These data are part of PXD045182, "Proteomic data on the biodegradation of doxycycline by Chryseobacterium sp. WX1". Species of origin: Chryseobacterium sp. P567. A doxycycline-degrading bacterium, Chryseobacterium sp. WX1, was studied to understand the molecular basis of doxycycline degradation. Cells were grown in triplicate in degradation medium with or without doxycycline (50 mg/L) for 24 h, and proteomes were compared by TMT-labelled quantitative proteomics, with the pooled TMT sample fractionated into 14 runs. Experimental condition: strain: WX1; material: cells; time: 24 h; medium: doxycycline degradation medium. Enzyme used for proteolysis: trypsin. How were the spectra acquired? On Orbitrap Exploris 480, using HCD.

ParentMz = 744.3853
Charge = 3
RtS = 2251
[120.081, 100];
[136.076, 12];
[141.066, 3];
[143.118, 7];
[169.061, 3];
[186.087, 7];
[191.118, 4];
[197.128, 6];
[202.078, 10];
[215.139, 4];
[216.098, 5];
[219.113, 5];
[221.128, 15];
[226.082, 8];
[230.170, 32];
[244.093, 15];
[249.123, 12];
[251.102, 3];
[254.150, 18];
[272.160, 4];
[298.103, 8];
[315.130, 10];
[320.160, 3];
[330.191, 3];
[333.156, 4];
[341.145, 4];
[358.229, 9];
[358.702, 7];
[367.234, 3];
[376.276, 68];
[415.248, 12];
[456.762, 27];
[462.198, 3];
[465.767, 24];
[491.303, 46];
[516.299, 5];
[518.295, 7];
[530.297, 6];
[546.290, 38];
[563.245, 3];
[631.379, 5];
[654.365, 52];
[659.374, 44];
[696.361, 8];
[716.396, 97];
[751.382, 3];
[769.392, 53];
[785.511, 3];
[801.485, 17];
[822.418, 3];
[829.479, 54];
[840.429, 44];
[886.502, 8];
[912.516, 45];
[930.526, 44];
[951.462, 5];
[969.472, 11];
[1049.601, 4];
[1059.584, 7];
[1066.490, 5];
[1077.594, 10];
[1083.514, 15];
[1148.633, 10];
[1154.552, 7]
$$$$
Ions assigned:
- F immonium, 120.08
- Y immonium, 136.08
- internal-AN, 186.09
- internal-FA-CO, 191.12
- internal-IT-H2O, 197.13
- internal-IT, 215.14
- internal-NE-CO, 216.10
- internal-FA, 219.11
- internal-TF-CO, 221.13
- internal-NE-H2O, 226.08
- whole tag, 230.17
- internal-NE, 244.09
- internal-TF, 249.12
- internal-GIT-H2O, 254.15
- internal-GIT, 272.16
- internal-ANE, 315.13
- internal-TFA, 320.16
- internal-FAN, 333.16
- b1, 358.23
- y1, 376.28
- b2, 415.25
- internal-FANE, 462.20
- y2, 491.30
- a3, 518.30
- b3, 546.29
- a4, 631.38
- y3, 654.37
- b4, 659.37
- b5, 716.40
- y4-H2O, 751.38
- y4, 769.39
- a6, 801.49
- y5-H2O, 822.42
- b6, 829.48
- y5, 840.43
- b7-H2O, 912.52
- b7, 930.53
- y6-H2O, 951.46
- y6, 969.47
- a8, 1049.60
- b8-H2O, 1059.58
- y7-NH3, 1066.49
- b8, 1077.59
- y7, 1083.51
- b9, 1148.63
- y8, 1154.55
Likeliest peptide: (tmt)-QGMLGITFANEADYDK(tmt)
Confidence: high
Modifications: a TMT 6/10/11-plex tag on the N-terminus and a TMT 6/10/11-plex tag on K16
Formula: C93[13C]8H157N21[15N]2O31S
Error: -0.2 ppm
Intensity explained: 88%
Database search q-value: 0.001
Neutral mass: 2230.134 Da
Stretches of unproven order: none